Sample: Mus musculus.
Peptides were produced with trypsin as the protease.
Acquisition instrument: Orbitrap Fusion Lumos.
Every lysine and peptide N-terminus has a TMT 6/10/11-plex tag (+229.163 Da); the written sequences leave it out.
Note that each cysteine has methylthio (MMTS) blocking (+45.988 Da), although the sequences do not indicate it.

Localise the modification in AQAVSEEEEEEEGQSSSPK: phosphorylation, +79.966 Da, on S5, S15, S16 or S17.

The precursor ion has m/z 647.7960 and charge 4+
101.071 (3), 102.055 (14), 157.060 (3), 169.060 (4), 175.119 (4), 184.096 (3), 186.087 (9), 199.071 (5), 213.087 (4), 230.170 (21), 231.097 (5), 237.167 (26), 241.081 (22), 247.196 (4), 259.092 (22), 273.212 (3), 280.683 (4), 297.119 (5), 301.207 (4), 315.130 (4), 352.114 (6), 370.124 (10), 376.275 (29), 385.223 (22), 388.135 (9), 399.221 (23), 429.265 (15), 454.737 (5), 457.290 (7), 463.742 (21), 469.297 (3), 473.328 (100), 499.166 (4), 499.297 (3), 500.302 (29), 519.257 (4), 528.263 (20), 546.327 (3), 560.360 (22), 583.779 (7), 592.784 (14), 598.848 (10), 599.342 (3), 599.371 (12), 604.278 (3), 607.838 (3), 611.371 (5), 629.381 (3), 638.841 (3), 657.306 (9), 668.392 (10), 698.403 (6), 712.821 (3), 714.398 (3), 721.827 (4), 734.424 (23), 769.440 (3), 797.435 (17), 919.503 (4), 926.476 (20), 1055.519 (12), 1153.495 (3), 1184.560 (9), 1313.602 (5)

The modification must be on S5, not on S15, to fit y5 at 734.424, y7 at 919.503 and b8 at 1153.495. On the basis of y5 at 734.424, y7 at 919.503 and b8 at 1153.495, the site that fits is S5, not S16. y3²⁺ at 280.683, y3 at 560.360 and y5 at 734.424 will fit S5 but will not fit S17. The modification is assigned to S5: AQAVS[+79.9663]EEEEEEEGQSSSPK.

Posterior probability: 0.99
Peak identities: y2 473.328; y1 376.275; b3 500.302; y2²⁺ 237.167; y5 734.424; int. EE-H2O 241.081; y3 560.360; int. EE 259.092; intact tag 230.170; b7-H3PO4 926.476; b6-H3PO4 797.435; b2 429.265; Imm-E 102.055; b8-H3PO4 1055.519; b4 599.371; b5-H3PO4 668.392; int. EEE-H2O 370.124; b9-H3PO4 1184.560; int. GQ 186.087; int. EEE 388.135; int. EGQ-H2O 297.119; b10-H3PO4 1313.602; int. EE-CO 231.097; y3²⁺ 280.683; y7 919.503; b1 301.207; int. EGQ 315.130; y4-H2O 629.381; Imm-Q 101.071; b8 1153.495; a1 273.212